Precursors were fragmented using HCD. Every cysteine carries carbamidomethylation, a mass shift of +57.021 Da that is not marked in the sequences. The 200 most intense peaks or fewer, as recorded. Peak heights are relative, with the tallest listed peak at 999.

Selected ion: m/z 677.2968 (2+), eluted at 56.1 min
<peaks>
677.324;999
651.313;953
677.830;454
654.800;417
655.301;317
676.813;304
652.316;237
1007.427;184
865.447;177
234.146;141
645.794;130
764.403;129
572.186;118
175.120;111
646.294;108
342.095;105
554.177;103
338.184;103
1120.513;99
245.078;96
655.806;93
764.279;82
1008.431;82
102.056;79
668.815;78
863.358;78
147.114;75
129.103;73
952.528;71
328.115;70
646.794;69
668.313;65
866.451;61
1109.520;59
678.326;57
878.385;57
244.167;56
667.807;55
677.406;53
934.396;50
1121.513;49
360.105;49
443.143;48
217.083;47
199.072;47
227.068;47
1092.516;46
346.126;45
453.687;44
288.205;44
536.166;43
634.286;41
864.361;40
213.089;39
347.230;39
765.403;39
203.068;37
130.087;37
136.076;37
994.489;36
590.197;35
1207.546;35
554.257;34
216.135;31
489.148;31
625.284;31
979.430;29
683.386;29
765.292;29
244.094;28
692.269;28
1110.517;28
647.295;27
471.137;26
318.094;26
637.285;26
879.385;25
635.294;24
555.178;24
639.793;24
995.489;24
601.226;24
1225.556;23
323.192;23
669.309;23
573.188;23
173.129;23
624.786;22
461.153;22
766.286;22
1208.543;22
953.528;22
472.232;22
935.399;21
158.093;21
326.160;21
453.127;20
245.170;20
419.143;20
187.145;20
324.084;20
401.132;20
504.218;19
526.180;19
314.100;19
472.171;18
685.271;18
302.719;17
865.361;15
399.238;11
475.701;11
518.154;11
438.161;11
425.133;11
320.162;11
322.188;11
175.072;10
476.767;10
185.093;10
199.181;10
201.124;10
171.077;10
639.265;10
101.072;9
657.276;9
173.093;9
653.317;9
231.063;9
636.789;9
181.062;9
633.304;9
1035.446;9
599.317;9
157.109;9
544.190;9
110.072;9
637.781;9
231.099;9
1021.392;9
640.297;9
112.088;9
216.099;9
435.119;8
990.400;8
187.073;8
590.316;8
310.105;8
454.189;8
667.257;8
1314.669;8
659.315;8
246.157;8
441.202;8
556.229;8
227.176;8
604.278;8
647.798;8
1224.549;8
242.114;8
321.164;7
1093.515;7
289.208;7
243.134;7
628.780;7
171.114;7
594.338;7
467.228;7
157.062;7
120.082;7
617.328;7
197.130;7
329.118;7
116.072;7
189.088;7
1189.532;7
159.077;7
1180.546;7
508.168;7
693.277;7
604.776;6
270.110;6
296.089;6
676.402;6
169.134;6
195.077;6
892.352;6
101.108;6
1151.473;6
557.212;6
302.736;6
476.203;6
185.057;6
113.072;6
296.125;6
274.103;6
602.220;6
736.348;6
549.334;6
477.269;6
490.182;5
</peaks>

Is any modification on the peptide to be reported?
No, there is none to report.

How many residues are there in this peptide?
Its length is 11 residues.

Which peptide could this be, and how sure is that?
{"EDDETIPSEYR": "99%"}

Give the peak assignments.
- 102.06: a1
- 112.09: immonium R-NH3
- 136.08: immonium Y
- 157.11: y1-H2O
- 158.09: y1-NH3
- 175.12: y1
- 185.09: int PS
- 203.07: int DD-CO
- 213.09: int ET-H2O
- 217.08: a2
- 227.07: b2-H2O
- 231.06: int DD
- 231.10: int ET
- 245.08: b2
- 326.16: y5++
- 328.12: int DET-H2O
- 329.12: int DET-H2O 13C
- 338.18: y2
- 342.10: b3-H2O
- 346.13: int DET
- 360.11: b3
- 461.15: a4
- 467.23: y3
- 471.14: b4-H2O
- 489.15: b4
- 554.26: y4
- 572.19: b5-H2O
- 573.19: b5-H2O 13C
- 590.20: b5
- 633.30: y5-H2O
- 634.29: y5-NH3
- 635.29: y5-NH3 13C
- 651.31: y5
- 652.32: y5 13C
- 653.32: y5 13C2
- 685.27: b6-H2O
- 764.40: y6
- 765.40: y6 13C
- 865.45: y7
- 866.45: y7 13C
- 994.49: y8
- 995.49: y8 13C
- 1109.52: y9
- 1110.52: y9 13C
- 1224.55: y10